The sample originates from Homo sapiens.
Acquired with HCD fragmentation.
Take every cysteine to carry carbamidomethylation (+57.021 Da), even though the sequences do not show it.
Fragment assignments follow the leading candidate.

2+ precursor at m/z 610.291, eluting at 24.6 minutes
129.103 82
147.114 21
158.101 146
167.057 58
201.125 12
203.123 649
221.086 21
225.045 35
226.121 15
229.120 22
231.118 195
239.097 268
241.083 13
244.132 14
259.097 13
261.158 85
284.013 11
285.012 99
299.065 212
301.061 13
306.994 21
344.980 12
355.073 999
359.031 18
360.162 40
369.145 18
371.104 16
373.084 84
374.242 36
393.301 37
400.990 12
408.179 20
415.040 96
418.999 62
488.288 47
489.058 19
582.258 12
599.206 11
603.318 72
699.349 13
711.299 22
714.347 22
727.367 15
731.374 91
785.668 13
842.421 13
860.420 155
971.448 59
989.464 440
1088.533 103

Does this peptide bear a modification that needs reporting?
No.

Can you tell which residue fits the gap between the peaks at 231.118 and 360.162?
Difference 129.044, in line with glutamate (E) (residue mass 129.043).

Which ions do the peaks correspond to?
{"y(1)-H2O": 129.103, "y(1)": 147.114, "internal-VE-CO": 201.125, "a(2)": 203.123, "internal-VE": 229.120, "b(2)": 231.118, "internal-EE-H2O": 241.083, "y(2)-NH3": 244.132, "internal-EE": 259.097, "y(2)": 261.158, "b(3)": 360.162, "y(3)": 374.242, "y(4)": 488.288, "y(5)": 603.318, "y(6)-NH3": 714.347, "y(6)": 731.374, "y(7)": 860.420, "y(8)-H2O": 971.448, "y(8)": 989.464, "y(9)": 1088.533}

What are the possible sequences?
1) MVEEQDNLNK	99%

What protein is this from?
GRIP and coiled-coil domain-containing protein 2 (GCC2, Q8IWJ2), residues 734 to 743.

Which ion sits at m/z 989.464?
Assignment for m/z 989.464: y(8), i.e. the last 8 residues (EEQDNLNK), charge 1+.

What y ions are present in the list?
y1, y2, y3, y4, y5, y6, y7, y8 and y9.

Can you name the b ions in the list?
b2 and b3.